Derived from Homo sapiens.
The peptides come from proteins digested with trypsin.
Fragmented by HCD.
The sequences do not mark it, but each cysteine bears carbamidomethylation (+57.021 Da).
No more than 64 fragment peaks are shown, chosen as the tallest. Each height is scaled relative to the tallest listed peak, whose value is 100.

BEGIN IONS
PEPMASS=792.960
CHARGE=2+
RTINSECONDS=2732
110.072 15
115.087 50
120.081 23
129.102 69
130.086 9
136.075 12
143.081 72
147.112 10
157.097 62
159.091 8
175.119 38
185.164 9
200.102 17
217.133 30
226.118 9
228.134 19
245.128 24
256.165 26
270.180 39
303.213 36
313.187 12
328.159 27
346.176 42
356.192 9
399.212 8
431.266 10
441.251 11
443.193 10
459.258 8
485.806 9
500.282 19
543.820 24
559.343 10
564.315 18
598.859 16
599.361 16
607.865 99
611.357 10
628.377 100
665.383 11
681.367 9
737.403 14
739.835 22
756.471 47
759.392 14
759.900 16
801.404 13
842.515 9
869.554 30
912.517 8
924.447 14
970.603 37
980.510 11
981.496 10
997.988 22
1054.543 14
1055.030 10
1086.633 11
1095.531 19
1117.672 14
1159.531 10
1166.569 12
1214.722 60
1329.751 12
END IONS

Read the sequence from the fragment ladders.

Precursor: m/z 792.960; charge: 2+; neutral mass: 1583.905 Da.

The y series is read from the C-terminus and starts from water plus a proton (19.018):
y1 147.112: +128.094 = K
y2 303.213: +156.101 = R
y(n) 628.377: +325.164 = an open gap
y(n) 756.471: +128.094 = K
y(n) 869.554: +113.083 = L/I
y(n) 970.603: +101.049 = T
y(n) 1117.672: +147.069 = F
y(n) 1214.722: +97.050 = P
y(n) 1329.751: +115.029 = D
Spacing between the final y ion and MH+: 255.16 = tentatively R + V, order unknown

b ions, from the N-terminus, starting at a proton (1.007):
b(n) 143.081: +142.074 = tentatively A + A
b(n) 256.165: +113.084 = L/I

Together the steps give (142.074 Da)LDPFTLK(325.164 Da)RK, with each open stretch written as its mass. L = Leu or Ile.

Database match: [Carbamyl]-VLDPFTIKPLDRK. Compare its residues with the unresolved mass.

142.074 Da is [Carbamyl]-V, whose residues add up to 142.074.
325.164 Da is PLD, whose residues add up to 325.164.
The peptide's calculated mass is 1583.904 Da.

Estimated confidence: 99%
Peaks accounted for: 147.112 = y1; 303.213 = y2; 628.377 = y5; 756.471 = y6; 869.554 = y7; 970.603 = y8; 485.806 = y8 2+; 1117.672 = y9; 559.343 = y9 2+; 1214.722 = y10; 607.865 = y10 2+; 1329.751 = y11; 665.383 = y11 2+; 143.081 = b1; 256.165 = b2; 129.102 = y1-H2O; 130.086 = y1-NH3; 598.859 = y10-H2O 2+; 115.087 = a1; 217.133 = int PF-CO; 245.128 = int PF; 346.176 = int PFT; 459.258 = int PFTI; 120.081 = F immonium; 599.361 = y10-H2O 2+ iso1